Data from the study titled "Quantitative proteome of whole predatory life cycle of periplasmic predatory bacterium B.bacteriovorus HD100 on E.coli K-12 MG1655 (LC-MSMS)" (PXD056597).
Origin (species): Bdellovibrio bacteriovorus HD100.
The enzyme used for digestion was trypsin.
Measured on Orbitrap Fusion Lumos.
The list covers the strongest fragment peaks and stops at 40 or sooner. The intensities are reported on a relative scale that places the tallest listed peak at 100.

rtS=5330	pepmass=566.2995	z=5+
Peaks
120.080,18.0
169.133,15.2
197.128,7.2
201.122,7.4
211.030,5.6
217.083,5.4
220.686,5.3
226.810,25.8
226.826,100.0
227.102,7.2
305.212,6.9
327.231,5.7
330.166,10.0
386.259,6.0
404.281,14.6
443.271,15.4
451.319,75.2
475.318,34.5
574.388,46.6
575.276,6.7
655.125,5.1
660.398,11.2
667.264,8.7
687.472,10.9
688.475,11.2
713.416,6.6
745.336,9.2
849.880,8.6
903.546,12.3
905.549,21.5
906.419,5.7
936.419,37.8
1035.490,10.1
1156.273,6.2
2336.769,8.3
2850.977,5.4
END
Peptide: (+304.21)-VAVLTDILGDEDHLGDM(+15.99)DFK(+304.21)
Posterior probability: 0.90
PTMs: a TMTpro tag on the N-terminus, oxidation on M17 and a TMTpro tag on K20; Elemental formula: C112[13C]14H201N25[15N]4O41S; Calculated monoisotopic mass: 2826.4607 Da; Intensity explained: 42%; Organism: Bdellovibrio bacteriovorus; Precursor neutral mass: 2826.461 Da; Stretches of unproven order: T5-D6, G9-M17, D18-F19
Peaks accounted for: 120.080 -> imm F, 305.212 -> cleaved tag, 330.166 -> internal-LTD, 404.281 -> b1, 451.319 -> y1, 475.318 -> b2, 574.388 -> b3, 687.472 -> b4, 713.416 -> y3, 849.880 -> y12^2, 903.546 -> b6, 906.419 -> y13^2